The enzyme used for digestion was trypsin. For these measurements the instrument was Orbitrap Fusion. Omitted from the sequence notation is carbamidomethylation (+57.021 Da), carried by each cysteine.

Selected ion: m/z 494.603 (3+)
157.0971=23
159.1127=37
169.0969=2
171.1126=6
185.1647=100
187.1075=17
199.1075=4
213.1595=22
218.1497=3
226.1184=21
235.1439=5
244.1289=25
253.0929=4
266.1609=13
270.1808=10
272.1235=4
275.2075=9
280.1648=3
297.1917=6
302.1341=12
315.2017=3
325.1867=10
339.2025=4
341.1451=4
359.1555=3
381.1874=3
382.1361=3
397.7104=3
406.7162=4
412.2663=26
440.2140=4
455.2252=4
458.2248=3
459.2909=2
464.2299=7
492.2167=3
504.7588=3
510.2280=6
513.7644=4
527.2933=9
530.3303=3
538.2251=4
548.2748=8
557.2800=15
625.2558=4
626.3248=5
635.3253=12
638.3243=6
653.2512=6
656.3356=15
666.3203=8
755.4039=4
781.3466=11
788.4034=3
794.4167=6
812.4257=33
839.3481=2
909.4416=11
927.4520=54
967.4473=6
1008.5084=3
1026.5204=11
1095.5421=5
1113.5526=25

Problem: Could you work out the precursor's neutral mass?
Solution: 1480.787 Da, calculated as (m/z − 1.00728) × 3.

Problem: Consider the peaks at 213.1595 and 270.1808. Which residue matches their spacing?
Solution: Peak-to-peak difference 57.0213; matches glycine (G), residue mass 57.0215.

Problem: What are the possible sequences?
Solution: VIGVSVDGVEDHKK
Conf.: 99%

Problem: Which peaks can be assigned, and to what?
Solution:
157.10  GV internal
159.11  VS-CO internal
169.10  VS-H2O internal
171.11  IG internal
185.16  a2
187.11  VS internal
213.16  b2
226.12  GVS-H2O internal
244.13  GVS internal
253.09  DH internal
266.16  HK internal
270.18  b3
272.12  VDG internal
275.21  y2
302.13  SVD internal
359.16  SVDG internal
381.19  DHK internal
382.14  EDH internal
397.71  y7-H2O++
406.72  y7++
412.27  y3
455.23  y8-H2O++
464.23  y8++
504.76  y9-H2O++
510.23  EDHK internal
513.76  y9++
527.29  y4
548.27  y10-H2O++
557.28  y10++
626.32  y12-H2O++
635.33  y12++
638.32  y5-H2O
656.34  y5
755.40  y6
794.42  y7-H2O
812.43  y7
909.44  y8-H2O
927.45  y8
1008.51  y9-H2O
1026.52  y9
1095.54  y10-H2O
1113.55  y10

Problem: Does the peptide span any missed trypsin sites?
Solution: No cut occurred after K13, so the count is 1.

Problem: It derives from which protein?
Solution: Alkyl hydroperoxide reductase C (SPO3383, Q5LN29, Ruegeria pomeroyi), residues 66 to 79.

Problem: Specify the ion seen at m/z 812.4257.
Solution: It is y7 at m/z 812.4257: the last 7 residues (GVEDHKK), charge 1+.